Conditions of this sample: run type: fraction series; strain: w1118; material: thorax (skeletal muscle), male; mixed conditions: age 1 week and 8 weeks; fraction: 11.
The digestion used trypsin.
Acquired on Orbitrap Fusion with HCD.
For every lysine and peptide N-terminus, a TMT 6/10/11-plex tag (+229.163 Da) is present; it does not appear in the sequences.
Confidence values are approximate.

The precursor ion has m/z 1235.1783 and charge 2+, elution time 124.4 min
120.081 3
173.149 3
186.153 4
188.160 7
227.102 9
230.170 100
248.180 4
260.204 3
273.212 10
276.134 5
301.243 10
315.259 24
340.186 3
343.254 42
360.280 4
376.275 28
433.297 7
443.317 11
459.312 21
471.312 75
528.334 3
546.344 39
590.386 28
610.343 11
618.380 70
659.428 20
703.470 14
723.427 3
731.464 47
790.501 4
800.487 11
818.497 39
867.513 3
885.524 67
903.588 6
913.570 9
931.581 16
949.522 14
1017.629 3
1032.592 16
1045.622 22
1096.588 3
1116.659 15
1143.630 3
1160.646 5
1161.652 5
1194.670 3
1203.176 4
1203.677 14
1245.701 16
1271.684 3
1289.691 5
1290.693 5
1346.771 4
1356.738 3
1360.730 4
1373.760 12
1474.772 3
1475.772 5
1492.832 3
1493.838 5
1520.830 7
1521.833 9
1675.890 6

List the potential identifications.
#1 LQFISLNAEQFPEISM[Oxidation]K | 99%

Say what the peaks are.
[(120.081, "F immonium"), (227.102, "internal-PE"), (230.170, "cleaved tag"), (276.134, "internal-QF"), (315.259, "a1"), (340.186, "internal-PEI"), (343.254, "b1"), (376.275, "y1"), (443.317, "a2"), (459.312, "y2-64"), (471.312, "b2"), (546.344, "y3-64"), (590.386, "a3"), (610.343, "y3"), (618.380, "b3"), (659.428, "y4-64"), (703.470, "a4"), (723.427, "y4"), (731.464, "b4"), (790.501, "a5"), (800.487, "b5-18"), (818.497, "b5"), (885.524, "y6-64"), (903.588, "a6"), (913.570, "b6-18"), (931.581, "b6"), (949.522, "y6"), (1017.629, "a7"), (1032.592, "y7-64"), (1045.622, "b7"), (1096.588, "y7"), (1116.659, "b8"), (1160.646, "y8-64"), (1161.652, "y8-64+i"), (1203.176, "parent-64(2+)"), (1245.701, "b9"), (1289.691, "y9-64"), (1290.693, "y9-64+i"), (1356.738, "b10-17"), (1360.730, "y10-64"), (1373.760, "b10"), (1474.772, "y11-64"), (1475.772, "y11-64+i"), (1492.832, "a11"), (1493.838, "a11+i"), (1520.830, "b11"), (1521.833, "b11+i")]

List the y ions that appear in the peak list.
y1, y3, y4, y6 and y7.

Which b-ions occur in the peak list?
b1, b2, b3, b4, b5, b6, b7, b8, b9, b10 and b11.

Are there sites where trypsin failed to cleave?
It has none.